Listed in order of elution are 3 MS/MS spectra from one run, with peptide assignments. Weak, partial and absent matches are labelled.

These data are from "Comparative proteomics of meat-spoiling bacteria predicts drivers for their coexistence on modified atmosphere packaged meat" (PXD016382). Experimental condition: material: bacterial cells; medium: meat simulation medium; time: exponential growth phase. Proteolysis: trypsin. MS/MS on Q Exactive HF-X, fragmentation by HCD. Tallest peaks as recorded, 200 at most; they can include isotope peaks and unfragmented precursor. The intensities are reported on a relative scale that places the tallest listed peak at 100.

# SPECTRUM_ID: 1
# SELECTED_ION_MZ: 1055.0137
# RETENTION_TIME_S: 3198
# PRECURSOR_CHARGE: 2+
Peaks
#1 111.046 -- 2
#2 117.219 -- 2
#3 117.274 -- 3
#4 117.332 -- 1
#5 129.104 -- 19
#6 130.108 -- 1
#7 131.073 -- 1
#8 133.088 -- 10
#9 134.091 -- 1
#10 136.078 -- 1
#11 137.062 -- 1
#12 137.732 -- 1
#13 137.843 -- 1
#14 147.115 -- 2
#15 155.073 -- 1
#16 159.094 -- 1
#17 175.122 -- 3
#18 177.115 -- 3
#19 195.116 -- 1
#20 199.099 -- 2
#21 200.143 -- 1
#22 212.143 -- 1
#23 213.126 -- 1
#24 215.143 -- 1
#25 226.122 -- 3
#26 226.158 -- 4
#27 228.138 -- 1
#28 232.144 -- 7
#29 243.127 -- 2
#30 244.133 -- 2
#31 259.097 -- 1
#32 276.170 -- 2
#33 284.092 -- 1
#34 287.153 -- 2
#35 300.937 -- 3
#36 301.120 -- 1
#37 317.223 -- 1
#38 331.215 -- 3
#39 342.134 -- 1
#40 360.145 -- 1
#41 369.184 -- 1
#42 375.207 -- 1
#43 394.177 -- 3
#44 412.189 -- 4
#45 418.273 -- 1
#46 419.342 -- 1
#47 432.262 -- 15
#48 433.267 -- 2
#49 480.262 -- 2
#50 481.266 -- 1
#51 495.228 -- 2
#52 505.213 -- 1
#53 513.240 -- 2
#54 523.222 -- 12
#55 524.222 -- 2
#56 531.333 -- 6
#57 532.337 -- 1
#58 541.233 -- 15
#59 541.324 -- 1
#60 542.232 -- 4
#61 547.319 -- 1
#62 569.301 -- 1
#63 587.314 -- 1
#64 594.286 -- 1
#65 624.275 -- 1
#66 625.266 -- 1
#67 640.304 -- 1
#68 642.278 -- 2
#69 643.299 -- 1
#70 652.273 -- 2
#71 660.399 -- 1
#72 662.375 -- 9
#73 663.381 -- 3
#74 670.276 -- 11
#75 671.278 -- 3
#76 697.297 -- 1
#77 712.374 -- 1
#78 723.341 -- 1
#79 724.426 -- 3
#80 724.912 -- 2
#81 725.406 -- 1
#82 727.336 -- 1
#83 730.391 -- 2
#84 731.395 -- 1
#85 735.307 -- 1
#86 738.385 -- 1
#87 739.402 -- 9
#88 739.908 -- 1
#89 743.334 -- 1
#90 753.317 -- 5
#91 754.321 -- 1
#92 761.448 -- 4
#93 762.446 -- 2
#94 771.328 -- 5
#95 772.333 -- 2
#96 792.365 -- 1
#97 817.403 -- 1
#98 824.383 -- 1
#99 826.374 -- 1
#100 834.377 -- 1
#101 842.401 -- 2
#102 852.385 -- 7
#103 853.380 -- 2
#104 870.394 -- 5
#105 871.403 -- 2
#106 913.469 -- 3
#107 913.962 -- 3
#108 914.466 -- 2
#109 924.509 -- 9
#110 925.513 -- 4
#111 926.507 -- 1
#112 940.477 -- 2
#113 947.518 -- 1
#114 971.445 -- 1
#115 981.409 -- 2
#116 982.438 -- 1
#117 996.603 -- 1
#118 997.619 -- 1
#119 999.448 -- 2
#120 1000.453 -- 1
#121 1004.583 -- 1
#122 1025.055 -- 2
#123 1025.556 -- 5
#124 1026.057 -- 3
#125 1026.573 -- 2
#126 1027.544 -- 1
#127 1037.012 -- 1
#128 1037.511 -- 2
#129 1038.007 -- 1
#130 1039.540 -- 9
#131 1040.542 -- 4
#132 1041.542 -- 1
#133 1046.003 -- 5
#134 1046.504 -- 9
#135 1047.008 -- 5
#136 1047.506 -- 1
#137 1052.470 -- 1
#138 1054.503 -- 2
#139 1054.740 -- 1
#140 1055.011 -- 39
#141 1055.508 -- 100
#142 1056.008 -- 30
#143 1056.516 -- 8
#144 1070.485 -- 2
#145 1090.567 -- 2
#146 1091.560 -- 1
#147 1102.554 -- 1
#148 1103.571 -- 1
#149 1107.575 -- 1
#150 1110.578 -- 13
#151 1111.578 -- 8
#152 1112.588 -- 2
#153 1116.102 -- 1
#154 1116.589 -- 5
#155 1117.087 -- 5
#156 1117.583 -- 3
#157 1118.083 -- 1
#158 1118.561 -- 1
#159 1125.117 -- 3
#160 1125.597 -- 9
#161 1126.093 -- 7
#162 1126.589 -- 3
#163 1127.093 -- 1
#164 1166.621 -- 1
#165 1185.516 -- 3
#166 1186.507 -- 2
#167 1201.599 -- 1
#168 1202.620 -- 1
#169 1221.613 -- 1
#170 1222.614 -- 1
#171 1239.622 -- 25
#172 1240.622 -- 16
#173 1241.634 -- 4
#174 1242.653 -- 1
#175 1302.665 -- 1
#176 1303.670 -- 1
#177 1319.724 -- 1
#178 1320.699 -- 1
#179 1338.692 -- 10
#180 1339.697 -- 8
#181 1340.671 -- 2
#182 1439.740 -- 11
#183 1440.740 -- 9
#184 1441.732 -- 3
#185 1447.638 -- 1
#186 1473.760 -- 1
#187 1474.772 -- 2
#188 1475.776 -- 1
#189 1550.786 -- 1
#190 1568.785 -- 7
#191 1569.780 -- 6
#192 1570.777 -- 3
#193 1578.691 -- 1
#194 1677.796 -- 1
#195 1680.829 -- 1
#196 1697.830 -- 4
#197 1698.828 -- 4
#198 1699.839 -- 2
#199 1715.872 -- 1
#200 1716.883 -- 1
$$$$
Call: AN(-nh3)DKEETVEADYVMVTVGR, likely
What each peak is: imm Y at 136.078; y1 at 175.122; y2 at 232.144; internal DK at 244.133; internal EE at 259.097; b3 at 284.092; y3 at 331.215; internal EET-18 at 342.134; internal EET at 360.145; b4-18 at 394.177; b4 at 412.189; y4 at 432.262; y4 M+1 at 433.267; a5 at 513.240; b5-18 at 523.222; b5-18 M+1 at 524.222; y5 at 531.333; y5 M+1 at 532.337; b5 at 541.233; b5 M+1 at 542.232; a6 at 642.278; b6-18 at 652.273; y6 at 662.375; y6 M+1 at 663.381; b6 at 670.276; b6 M+1 at 671.278; a7 at 743.334; b7-18 at 753.317; b7-18 M+1 at 754.321; y7 at 761.448; y7 M+1 at 762.446; b7 at 771.328; b7 M+1 at 772.333; a8 at 842.401; b8-18 at 852.385; b8 at 870.394; b8 M+1 at 871.403; y16^2 at 913.469; y8 at 924.509; y8 M+1 at 925.513; a9 at 971.445; b9 at 999.448; b9 M+1 at 1000.453; y9 at 1039.540; y9 M+1 at 1040.542; y9 M+2 at 1041.542; p-18^2 at 1046.003; p-17^2 at 1046.504; p-17^2 M+1 at 1047.008; p-17^2 M+2 at 1047.506; b10-18 at 1052.470; p^2 at 1055.011; b10 at 1070.485; y10 at 1110.578; y10 M+1 at 1111.578; y10 M+2 at 1112.588; b11 at 1185.516; y11-18 at 1221.613; y11-18 M+1 at 1222.614; y11 at 1239.622; y11 M+1 at 1240.622; y11 M+2 at 1241.634; y12 at 1338.692; y12 M+1 at 1339.697; y13 at 1439.740; y13 M+1 at 1440.740; y13 M+2 at 1441.732; b13 at 1447.638; y14-18 at 1550.786; y14 at 1568.785; y14 M+1 at 1569.780; y14 M+2 at 1570.777; b14 at 1578.691; y15 at 1697.830; y15 M+1 at 1698.828; y15 M+2 at 1699.839

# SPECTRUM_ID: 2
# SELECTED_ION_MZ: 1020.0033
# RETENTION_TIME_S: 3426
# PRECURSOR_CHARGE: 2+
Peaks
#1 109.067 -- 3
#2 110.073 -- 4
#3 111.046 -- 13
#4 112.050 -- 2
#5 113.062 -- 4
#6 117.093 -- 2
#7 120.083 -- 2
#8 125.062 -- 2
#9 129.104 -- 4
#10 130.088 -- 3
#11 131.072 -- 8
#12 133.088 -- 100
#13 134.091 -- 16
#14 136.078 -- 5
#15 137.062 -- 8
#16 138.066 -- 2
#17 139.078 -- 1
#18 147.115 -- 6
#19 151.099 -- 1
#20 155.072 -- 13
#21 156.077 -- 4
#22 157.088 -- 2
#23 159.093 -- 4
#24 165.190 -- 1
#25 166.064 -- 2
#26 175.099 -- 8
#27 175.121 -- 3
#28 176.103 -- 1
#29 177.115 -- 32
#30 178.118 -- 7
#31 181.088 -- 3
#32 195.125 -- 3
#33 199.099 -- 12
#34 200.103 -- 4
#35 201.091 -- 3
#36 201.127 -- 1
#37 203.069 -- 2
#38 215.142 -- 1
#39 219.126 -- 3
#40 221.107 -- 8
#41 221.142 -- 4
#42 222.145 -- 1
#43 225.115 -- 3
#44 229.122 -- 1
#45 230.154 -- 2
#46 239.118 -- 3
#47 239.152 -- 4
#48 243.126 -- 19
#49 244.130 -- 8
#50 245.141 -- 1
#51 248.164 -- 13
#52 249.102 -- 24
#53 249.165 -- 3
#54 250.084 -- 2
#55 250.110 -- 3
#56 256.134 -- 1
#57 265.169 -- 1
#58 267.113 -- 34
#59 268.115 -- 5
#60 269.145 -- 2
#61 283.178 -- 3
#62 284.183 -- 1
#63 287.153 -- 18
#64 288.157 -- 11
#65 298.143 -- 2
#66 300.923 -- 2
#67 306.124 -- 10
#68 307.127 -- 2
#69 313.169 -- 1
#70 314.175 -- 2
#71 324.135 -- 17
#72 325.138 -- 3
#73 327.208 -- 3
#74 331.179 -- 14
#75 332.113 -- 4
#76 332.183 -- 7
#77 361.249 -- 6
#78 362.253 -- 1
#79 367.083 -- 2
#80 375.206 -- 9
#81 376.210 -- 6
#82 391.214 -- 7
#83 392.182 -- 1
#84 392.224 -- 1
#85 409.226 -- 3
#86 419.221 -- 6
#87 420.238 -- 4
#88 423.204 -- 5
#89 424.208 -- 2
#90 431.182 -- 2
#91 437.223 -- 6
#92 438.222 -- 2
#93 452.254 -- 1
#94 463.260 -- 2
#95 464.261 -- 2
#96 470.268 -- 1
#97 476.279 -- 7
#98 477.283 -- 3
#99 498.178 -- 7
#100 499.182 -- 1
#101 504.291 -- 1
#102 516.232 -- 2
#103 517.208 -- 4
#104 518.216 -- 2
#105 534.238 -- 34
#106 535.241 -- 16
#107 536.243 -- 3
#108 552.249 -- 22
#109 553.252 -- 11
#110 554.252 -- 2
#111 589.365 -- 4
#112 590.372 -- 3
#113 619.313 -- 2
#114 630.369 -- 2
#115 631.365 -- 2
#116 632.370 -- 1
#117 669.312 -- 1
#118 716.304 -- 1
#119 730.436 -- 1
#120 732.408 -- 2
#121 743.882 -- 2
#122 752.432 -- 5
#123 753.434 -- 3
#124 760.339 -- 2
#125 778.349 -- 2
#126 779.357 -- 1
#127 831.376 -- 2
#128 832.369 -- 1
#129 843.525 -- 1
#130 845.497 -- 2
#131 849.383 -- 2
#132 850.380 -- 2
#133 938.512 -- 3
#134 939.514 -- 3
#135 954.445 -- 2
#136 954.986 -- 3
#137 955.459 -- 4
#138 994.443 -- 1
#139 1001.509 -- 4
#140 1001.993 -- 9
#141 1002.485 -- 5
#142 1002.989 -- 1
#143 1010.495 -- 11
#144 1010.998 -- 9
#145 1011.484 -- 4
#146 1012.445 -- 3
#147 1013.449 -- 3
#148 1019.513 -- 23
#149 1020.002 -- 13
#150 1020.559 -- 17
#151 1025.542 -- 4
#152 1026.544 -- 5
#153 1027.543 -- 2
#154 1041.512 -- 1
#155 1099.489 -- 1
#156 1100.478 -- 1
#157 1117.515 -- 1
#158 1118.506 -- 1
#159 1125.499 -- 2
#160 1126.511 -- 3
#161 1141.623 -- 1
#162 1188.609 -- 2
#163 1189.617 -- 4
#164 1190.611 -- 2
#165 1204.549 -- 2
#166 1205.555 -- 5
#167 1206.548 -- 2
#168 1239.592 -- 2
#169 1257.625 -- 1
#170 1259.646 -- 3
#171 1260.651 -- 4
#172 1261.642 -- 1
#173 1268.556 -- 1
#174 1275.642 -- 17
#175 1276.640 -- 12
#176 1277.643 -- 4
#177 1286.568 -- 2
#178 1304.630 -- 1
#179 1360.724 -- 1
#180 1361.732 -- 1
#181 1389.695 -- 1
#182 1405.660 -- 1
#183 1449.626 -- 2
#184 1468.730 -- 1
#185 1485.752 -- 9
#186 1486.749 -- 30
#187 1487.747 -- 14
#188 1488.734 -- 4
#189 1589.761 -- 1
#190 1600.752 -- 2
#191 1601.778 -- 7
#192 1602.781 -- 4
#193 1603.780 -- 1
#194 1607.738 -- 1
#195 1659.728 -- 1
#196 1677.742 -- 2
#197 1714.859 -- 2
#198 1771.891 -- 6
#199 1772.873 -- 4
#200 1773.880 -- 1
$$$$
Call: EHGLDPEAYSWYLDITK at M+2, near certain
What each peak is: imm H at 110.073; y1-18 at 129.104; y1-17 at 130.088; imm Y at 136.078; y1 at 147.115; imm W at 159.093; y2-18 at 230.154; a2 at 239.118; y2 at 248.164; b2-18 at 249.102; y2 M+1 at 249.165; b2 at 267.113; b2 M+1 at 268.115; internal PEA at 298.143; b3-18 at 306.124; b3-18 M+1 at 307.127; b3 at 324.135; b3 M+1 at 325.138; y3 at 361.249; y3 M+1 at 362.253; a4 at 409.226; internal HGLD at 423.204; internal HGLD M+1 at 424.208; b4 at 437.223; y4 at 476.279; y4 M+1 at 477.283; b5-18 at 534.238; b5-18 M+1 at 535.241; b5-18 M+2 at 536.243; b5 at 552.249; b5 M+1 at 553.252; b5 M+2 at 554.252; y5 at 589.365; y5 M+1 at 590.372; y6 at 752.432; y6 M+1 at 753.434; b7-18 at 760.339; b7 at 778.349; b7 M+1 at 779.357; b8-18 at 831.376; b8 at 849.383; b8 M+1 at 850.380; y7 at 938.512; y7 M+1 at 939.514; b9-18 at 994.443; p-17^2 at 1010.495; p-17^2 M+1 at 1010.998; b9 at 1012.445; b9 M+1 at 1013.449; y8 at 1025.542; y8 M+1 at 1026.544; y8 M+2 at 1027.543; b10 at 1099.489; y9 at 1188.609; y9 M+1 at 1189.617; y9 M+2 at 1190.611; y10 at 1259.646; y10 M+1 at 1260.651; y12-17 at 1468.730; y12 at 1485.752; y12 M+1 at 1486.749; y12 M+2 at 1487.747

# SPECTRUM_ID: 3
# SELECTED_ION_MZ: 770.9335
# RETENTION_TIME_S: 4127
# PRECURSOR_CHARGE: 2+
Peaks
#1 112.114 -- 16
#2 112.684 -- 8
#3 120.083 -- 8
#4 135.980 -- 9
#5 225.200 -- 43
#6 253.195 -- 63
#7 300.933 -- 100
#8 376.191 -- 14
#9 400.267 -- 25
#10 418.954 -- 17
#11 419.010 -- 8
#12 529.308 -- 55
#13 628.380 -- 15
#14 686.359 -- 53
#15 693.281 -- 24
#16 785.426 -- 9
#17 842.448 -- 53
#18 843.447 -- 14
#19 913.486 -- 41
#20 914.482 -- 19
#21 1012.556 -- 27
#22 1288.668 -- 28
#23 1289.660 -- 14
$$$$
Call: (+26)-ILFEVAGVPEDVAR, very likely
What each peak is: a1 at 112.114; imm F at 120.083; a2 at 225.200; b2 at 253.195; internal FEV at 376.191; b3 at 400.267; b4 at 529.308; b5 at 628.380; y6 at 686.359; y7 at 785.426; y8 at 842.448; y8 M+1 at 843.447; y9 at 913.486; y9 M+1 at 914.482; y10 at 1012.556; y12 at 1288.668